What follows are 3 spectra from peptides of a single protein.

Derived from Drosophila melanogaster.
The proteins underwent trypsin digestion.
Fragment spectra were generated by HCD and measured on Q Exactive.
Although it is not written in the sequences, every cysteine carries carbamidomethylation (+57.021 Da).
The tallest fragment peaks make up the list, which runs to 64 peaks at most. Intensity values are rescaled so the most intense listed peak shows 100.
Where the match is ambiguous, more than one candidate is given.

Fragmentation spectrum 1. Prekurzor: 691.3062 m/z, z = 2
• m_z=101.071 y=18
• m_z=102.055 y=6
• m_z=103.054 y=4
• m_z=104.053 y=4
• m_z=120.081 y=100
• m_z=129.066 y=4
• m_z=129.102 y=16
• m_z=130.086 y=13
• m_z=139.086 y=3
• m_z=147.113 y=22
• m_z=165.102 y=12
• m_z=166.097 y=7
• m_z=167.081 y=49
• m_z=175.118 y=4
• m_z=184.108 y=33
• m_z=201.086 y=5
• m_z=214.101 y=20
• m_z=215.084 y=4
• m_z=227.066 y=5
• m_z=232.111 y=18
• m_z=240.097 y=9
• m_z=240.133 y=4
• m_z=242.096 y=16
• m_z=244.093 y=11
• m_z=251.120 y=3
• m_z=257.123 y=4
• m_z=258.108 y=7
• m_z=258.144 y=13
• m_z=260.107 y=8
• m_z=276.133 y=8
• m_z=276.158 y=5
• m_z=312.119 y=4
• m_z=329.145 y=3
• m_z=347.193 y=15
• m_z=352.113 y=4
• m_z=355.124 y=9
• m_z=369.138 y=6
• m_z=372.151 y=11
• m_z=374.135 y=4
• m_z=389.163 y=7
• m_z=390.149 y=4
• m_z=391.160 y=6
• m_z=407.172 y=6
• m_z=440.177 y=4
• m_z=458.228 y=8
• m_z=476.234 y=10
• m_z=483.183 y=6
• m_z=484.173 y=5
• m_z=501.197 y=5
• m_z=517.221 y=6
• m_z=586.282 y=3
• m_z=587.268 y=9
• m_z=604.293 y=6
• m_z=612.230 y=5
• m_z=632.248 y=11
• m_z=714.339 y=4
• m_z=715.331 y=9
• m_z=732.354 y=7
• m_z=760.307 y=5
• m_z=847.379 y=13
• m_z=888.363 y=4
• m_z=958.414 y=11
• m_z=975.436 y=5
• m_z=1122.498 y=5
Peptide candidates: {"QMFQDQQEAEK": "confident"}
Explained peaks: a(1) at 101.07; imm. E at 102.06; imm. M at 104.05; imm. F at 120.08; y(1)-H2O at 129.10; y(1)-NH3 at 130.09; y(1) at 147.11; int(EA) at 201.09; a(2) at 232.11; int(QE-H2O) at 240.10; b(2)-H2O at 242.10; int(QD) at 244.09; int(QQ) at 257.12; int(QE) at 258.11; y(2)-H2O at 258.14; b(2) at 260.11; int(FQ) at 276.13; y(2) at 276.16; int(QEA) at 329.15; y(3) at 347.19; int(QDQ) at 372.15; b(3)-H2O at 389.16; b(3)-NH3 at 390.15; int(FQD) at 391.16; b(3) at 407.17; y(4)-H2O at 458.23; y(4) at 476.23; int(DQQE) at 501.20; b(4)-H2O at 517.22; y(5)-H2O at 586.28; y(5)-NH3 at 587.27; y(5) at 604.29; b(5)-H2O at 632.25; y(6)-H2O at 714.34; y(6)-NH3 at 715.33; y(6) at 732.35; b(6)-H2O at 760.31; y(7) at 847.38; b(7)-H2O at 888.36; y(8)-NH3 at 958.41; y(8) at 975.44; y(9) at 1122.50

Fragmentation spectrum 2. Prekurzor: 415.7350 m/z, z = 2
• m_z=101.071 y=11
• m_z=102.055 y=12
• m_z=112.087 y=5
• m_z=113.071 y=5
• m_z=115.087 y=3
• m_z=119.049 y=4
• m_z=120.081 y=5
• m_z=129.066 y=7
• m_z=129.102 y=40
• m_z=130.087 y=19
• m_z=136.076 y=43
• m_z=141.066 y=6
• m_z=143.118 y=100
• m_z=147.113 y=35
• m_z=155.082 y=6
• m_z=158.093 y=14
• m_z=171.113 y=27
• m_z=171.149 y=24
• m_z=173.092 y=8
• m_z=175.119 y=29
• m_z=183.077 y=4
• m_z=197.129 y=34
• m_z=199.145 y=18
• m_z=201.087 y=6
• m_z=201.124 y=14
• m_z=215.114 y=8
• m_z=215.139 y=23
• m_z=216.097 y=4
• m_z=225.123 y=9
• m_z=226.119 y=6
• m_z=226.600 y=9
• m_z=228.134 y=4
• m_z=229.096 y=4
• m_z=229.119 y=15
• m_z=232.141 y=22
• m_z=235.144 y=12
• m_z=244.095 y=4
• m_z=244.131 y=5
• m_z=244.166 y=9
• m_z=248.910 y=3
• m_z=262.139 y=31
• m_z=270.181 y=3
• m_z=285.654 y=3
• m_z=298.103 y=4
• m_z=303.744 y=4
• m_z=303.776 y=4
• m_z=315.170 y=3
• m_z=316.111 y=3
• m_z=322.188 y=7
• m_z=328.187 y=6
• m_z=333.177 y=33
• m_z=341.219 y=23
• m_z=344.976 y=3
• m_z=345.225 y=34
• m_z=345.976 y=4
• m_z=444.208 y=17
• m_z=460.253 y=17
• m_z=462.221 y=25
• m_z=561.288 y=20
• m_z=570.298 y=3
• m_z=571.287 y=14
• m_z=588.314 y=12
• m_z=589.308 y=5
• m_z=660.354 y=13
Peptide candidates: {"GLVVEADK": "confident"}
Explained peaks: imm. E at 102.06; y(1)-H2O at 129.10; y(1)-NH3 at 130.09; a(2) at 143.12; y(1) at 147.11; b(2) at 171.11; y(2)-H2O at 244.13; y(2) at 262.14; b(3) at 270.18; int(EAD-H2O) at 298.10; y(3)-H2O at 315.17; int(EAD) at 316.11; int(VVE) at 328.19; y(3) at 333.18; y(4)-H2O at 444.21; y(4) at 462.22; y(5) at 561.29; y(6) at 660.35

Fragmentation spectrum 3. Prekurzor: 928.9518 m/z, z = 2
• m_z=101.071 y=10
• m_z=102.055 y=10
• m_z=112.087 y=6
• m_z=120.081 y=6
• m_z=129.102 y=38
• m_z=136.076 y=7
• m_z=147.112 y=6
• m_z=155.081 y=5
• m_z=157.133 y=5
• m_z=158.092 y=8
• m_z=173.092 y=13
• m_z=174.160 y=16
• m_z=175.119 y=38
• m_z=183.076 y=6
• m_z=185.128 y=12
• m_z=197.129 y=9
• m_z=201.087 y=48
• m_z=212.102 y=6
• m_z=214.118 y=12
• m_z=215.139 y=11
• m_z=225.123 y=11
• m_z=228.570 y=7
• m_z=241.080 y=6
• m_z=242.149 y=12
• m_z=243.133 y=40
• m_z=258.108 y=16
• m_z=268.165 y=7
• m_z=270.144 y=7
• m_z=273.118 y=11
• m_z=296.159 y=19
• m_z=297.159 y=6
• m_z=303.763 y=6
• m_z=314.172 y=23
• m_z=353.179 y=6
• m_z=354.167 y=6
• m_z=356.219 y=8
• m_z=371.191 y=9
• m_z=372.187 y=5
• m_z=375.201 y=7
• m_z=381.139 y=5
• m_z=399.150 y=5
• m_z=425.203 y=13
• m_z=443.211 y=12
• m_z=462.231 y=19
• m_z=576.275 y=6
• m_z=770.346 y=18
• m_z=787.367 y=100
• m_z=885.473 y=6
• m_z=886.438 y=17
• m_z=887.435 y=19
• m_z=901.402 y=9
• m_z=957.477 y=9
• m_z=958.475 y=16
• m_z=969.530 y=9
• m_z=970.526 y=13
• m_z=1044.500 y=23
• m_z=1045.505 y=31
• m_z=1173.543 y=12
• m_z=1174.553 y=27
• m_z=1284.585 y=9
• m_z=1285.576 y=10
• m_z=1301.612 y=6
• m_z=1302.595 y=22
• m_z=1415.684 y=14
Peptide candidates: {"EALELQESAVPNNSAER": "confident"}
Explained peaks: imm. Q at 101.07; a(1) at 102.06; imm. R-NH3 at 112.09; int(AL-CO) at 157.13; y(1)-NH3 at 158.09; a(2) at 173.09; y(1) at 175.12; b(2)-H2O at 183.08; int(AL) at 185.13; int(VP) at 197.13; b(2) at 201.09; int(PN) at 212.10; int(LE-CO) at 215.14; int(LE-H2O) at 225.12; int(LQ) at 242.15; int(LE) at 243.13; int(QE) at 258.11; int(AVP) at 268.17; int(NSA) at 273.12; b(3)-H2O at 296.16; b(3) at 314.17; int(ELQ-H2O) at 353.18; int(LEL) at 356.22; int(ELQ) at 371.19; y(3) at 375.20; b(4)-H2O at 425.20; b(4) at 443.21; y(4) at 462.23; y(5) at 576.28; y(7)-NH3 at 770.35; y(7) at 787.37; y(8) at 886.44; y(8) iso1 at 887.44; y(9) at 957.48; y(10) at 1044.50; y(11) at 1173.54; y(12)-NH3 at 1284.59; y(12) at 1301.61

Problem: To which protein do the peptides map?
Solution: Dynein heavy chain, cytoplasmic (Dhc64C, P37276).